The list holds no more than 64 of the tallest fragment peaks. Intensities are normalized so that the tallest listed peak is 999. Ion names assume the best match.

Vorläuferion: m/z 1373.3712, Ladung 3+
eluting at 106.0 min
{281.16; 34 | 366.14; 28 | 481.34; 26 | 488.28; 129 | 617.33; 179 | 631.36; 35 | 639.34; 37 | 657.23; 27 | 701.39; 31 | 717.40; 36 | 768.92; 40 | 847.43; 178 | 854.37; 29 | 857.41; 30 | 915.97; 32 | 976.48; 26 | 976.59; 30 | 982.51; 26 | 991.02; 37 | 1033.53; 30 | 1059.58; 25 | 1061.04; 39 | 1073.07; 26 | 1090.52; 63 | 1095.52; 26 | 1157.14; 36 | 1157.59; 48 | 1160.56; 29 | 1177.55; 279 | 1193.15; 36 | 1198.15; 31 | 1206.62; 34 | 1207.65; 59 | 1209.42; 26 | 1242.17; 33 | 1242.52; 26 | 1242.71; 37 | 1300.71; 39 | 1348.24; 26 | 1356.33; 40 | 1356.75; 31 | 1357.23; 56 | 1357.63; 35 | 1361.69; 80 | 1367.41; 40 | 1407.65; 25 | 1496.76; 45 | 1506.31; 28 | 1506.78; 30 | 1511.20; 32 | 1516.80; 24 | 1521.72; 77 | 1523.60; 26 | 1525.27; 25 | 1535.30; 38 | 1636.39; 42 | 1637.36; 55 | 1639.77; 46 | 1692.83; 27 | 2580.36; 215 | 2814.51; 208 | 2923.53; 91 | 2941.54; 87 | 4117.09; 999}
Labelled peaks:
  488.28 y(4)
  617.33 y(5)
  768.92 b(13)^2
  847.43 y(7)
  857.41 b(7)
  976.48 y(8)
  1061.04 y(20)-H2O^2
  1090.52 y(10)
  1177.55 y(11)
  1198.15 b(22)-NH3^2
  1407.65 y(13)
  1506.31 b(28)-NH3^2
  1516.80 y(29)-H2O^2
  1692.83 b(32)-H2O^2
  2580.36 b(24)-H2O
  2923.53 b(27)-H2O
  2941.54 b(27)
Possible sequences:
  EHITQTFPNILELVGSSIYVAVSVLTESGGEMVEAELR [60%]

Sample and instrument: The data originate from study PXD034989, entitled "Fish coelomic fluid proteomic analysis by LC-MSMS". The digest was prepared with trypsin. Data were collected on timsTOF Pro.